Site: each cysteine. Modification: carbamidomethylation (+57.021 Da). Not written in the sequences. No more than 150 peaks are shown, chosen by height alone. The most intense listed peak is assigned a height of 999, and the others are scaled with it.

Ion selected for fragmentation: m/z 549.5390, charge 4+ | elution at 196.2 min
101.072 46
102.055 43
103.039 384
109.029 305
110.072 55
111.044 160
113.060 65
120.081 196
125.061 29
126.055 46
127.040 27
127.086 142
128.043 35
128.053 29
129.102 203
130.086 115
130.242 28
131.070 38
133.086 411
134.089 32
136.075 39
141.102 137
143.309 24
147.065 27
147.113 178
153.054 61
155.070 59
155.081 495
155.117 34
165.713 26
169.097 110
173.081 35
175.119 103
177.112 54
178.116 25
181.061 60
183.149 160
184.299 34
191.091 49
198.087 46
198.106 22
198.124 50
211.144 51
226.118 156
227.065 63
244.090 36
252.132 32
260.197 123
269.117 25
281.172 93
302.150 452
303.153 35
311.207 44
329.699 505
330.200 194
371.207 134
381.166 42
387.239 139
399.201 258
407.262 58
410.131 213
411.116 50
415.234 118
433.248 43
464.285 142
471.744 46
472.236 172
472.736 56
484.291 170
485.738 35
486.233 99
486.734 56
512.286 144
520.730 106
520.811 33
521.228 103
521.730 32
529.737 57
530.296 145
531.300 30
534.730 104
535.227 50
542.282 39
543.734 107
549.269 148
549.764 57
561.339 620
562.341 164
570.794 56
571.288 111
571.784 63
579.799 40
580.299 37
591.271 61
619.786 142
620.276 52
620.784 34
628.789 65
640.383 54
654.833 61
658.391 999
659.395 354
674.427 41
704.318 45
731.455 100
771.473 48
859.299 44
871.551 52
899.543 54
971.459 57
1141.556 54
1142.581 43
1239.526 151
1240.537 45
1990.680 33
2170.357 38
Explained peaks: 147.113 = y1+ +K, 260.197 = y2+ +I, 407.262 = y3+ +F, 464.285 = y4+ +G, 561.339 = y5+ +P, 281.172 = y5++, 658.391 = y6+ +P, 329.699 = y6++, 771.473 = y7+ +L, 244.090 = b2+ +QD, 543.734 = b9++, 628.789 = b11++ +IG, 129.102 = y1-H2O+, 130.086 = y1-NH3+, 227.065 = b2-NH3+, 859.299 = b7-NH3+, 534.730 = b9-H2O++, 591.271 = b10-H2O++, 1239.526 = b11-NH3+, 579.799 = b11-H3PO4++, 619.786 = b11-H2O++, 620.276 = b11-NH3++, 704.318 = b13-NH3++, 101.072 = a1+, 226.118 = int GPA, 252.132 = int PPG, 302.150 = int PGF, 399.201 = int PPGF, 415.234 = int PGFI, 512.286 = int PPGFI, 120.081 = Imm-F, 303.153 = int PGF isotope, 330.200 = y6++ isotope, 535.227 = b9-H2O++ isotope, 562.341 = y5+ isotope, 580.299 = b11-H3PO4++ isotope, 659.395 = y6+ isotope, 1240.537 = b11-NH3+ isotope
Call: QDDS[+79.9663]PPRPIIGPALPPGFIK
Certainty: 99%
Mods: phosphorylation on S4
Elemental formula: C98H156N25O30P
Precursor error: +3.7 ppm
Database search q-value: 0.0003
Protein: GPALPP motifs-containing protein 1 (GPALPP1, Q8IXQ4)
Species: Homo sapiens
Observed mass: 2194.127 Da

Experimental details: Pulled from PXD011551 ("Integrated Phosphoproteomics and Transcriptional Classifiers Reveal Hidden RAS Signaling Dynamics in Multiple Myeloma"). The sample was taken from Homo sapiens. Digestion enzyme: trypsin. Which instrument and fragmentation? Q Exactive Plus and HCD.